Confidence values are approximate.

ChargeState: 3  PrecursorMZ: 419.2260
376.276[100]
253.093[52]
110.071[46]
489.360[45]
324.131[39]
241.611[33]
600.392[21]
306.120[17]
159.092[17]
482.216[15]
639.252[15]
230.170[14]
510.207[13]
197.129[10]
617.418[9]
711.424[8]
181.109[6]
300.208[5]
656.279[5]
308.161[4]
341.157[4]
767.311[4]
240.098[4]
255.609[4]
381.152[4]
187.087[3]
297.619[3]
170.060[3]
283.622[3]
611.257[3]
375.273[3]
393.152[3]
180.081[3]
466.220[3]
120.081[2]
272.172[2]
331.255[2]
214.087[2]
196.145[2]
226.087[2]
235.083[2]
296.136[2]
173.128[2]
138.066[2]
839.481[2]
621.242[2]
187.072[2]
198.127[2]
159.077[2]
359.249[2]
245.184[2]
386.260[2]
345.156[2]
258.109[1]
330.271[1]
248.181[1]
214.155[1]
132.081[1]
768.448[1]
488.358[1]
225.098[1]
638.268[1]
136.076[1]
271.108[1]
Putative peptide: HDAWEQLK[TMT6plex] (confidence 99%)
Modifications: a TMT 6/10/11-plex tag on K8
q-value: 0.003
Protein's organism: Synechococcus elongatus
Stretches of unproven order: H1-D2
Fragment ions:
376.276[100] y1
253.093[52] b2
110.071[46] immonium H
489.360[45] y2
324.131[39] b3
241.611[33] ?
600.392[21] y3-NH3
306.120[17] b3-H2O
159.092[17] immonium W
482.216[15] a4
639.252[15] b5
230.170[14] whole tag
510.207[13] b4
197.129[10] ?
617.418[9] y3
711.424[8] ?
181.109[6] ?
300.208[5] ?
656.279[5] ?
308.161[4] ?
341.157[4] ?
767.311[4] b6
240.098[4] int(EQ-H2O)
255.609[4] b4 2+
381.152[4] ?
187.087[3] ?
297.619[3] ?
170.060[3] ?
283.622[3] ?
611.257[3] a5
375.273[3] ?
393.152[3] ?
180.081[3] ?
466.220[3] ?
120.081[2] ?
272.172[2] ?
331.255[2] ?
214.087[2] ?
196.145[2] ?
226.087[2] ?
235.083[2] b2-H2O
296.136[2] a3
173.128[2] ?
138.066[2] ?
839.481[2] ?
621.242[2] b5-H2O
187.072[2] int(DA)
198.127[2] ?
159.077[2] int(DA-CO)
359.249[2] y1-NH3
245.184[2] y2 2+
386.260[2] ?
345.156[2] ?
258.109[1] int(EQ)
330.271[1] ?
248.181[1] ?
214.155[1] ?
132.081[1] ?
768.448[1] ?
488.358[1] ?
225.098[1] a2
638.268[1] ?
136.076[1] ?
271.108[1] ?

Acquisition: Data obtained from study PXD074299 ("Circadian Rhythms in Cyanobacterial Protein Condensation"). Organism of origin: Synechococcus elongatus PCC 7942 = FACHB-805. Experimental condition: strain: PCC 7942; time: dawn; extract: insoluble pellet fraction. Peptides were produced with trypsin as the protease. The peptide ions were fragmented by HCD; the mass spectrometer was Orbitrap Fusion Lumos.